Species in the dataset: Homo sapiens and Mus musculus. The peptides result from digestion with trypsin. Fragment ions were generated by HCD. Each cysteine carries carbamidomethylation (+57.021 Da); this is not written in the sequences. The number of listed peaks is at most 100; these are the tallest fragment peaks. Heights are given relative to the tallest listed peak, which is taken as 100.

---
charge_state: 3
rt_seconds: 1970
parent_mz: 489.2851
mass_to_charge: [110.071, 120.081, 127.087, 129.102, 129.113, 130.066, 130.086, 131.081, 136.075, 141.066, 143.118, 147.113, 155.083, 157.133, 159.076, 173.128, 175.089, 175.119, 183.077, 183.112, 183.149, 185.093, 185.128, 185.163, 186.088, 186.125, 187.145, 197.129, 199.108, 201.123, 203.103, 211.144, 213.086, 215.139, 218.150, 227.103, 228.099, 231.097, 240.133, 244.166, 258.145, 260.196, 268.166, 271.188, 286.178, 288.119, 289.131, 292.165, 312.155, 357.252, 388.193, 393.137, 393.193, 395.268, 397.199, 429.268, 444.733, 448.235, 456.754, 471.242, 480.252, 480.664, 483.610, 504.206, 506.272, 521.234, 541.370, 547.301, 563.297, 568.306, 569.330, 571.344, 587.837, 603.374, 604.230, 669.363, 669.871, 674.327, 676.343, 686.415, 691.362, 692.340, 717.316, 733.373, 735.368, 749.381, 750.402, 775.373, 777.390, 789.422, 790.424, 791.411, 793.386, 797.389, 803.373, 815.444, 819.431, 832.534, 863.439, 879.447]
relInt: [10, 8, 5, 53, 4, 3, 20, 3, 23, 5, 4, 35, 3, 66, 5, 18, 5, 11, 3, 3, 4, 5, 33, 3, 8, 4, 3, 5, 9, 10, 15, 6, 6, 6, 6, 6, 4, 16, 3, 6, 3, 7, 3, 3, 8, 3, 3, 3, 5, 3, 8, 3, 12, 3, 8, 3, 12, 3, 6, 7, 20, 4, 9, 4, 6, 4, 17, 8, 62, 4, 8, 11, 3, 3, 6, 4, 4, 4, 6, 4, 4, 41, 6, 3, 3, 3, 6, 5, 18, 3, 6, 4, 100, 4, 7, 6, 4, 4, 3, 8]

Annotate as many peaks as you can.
{"y1-H2O": 129.102, "y1-NH3": 130.086, "immonium Y": 136.075, "y1": 147.113, "y2-NH3": 201.123, "y2": 218.150, "y5(2+)": 271.188, "b2": 292.165, "b3-H2O": 388.193, "parent-NH3(3+)": 483.610, "b4-NH3": 504.206, "b4": 521.234, "y5": 541.370, "b9(2+)": 568.306, "y10(2+)": 587.837, "b6": 797.389, "y7": 832.534}

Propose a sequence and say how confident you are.
KYNDIYKPLLAK
Confidence in the match: near certain

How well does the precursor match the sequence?
That is an error of -0.4 ppm, since the calculated m/z is 489.2853.

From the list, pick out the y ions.
y1, y2, y5, y7 and y10.